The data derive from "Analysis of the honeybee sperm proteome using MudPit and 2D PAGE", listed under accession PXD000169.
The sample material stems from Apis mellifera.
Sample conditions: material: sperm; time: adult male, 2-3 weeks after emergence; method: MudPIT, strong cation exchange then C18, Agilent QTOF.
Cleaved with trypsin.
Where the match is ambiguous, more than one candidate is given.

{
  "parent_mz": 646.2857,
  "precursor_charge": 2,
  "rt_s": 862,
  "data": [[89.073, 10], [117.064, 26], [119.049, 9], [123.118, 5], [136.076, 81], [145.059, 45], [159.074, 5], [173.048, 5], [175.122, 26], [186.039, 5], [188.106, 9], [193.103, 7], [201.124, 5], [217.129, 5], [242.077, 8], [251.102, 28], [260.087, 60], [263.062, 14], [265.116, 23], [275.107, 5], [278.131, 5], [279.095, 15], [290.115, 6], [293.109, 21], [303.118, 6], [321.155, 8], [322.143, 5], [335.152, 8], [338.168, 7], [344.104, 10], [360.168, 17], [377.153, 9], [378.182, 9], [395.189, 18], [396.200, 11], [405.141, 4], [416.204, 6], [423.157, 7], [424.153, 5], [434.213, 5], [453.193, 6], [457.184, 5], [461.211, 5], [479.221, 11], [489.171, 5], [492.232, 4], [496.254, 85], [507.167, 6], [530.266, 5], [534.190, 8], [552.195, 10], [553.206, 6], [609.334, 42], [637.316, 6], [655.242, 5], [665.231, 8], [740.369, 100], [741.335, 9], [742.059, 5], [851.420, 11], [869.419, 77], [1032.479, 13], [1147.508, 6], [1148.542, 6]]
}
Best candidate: SGDYEMITGYR
Est. probability: 99%
Mods: none
Formula: C55H82N14O20S
Precursor mass error: +1.4 ppm
Bonds covered: 7 of 10
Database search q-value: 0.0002
Protein's organism: Apis mellifera
Precursor neutral mass: 1290.557 Da
Residues the ladder does not order: S1-G2, T8-Y10
Annotated peaks:
175.122 → y1 +R
496.254 → y4 +TGY
609.334 → y5 +I
740.369 → y6 +M
869.419 → y7 +E
1032.479 → y8 +Y
1147.508 → y9 +D
145.059 → b2 +SG
260.087 → b3 +D
423.157 → b4 +Y
552.195 → b5 +E
321.155 → y2-NH3
378.182 → y3-NH3
479.221 → y4-NH3
851.420 → y7-H2O
242.077 → b3-H2O
405.141 → b4-H2O
534.190 → b5-H2O
665.231 → b6-H2O
117.064 → a2
159.074 → internal TG
251.102 → internal DY-CO
265.116 → internal YE-CO
275.107 → internal YE-H2O
279.095 → internal DY
293.109 → internal YE
322.143 → internal TGY
424.153 → internal YEM
136.076 → imm(Y)
553.206 → b5 isotope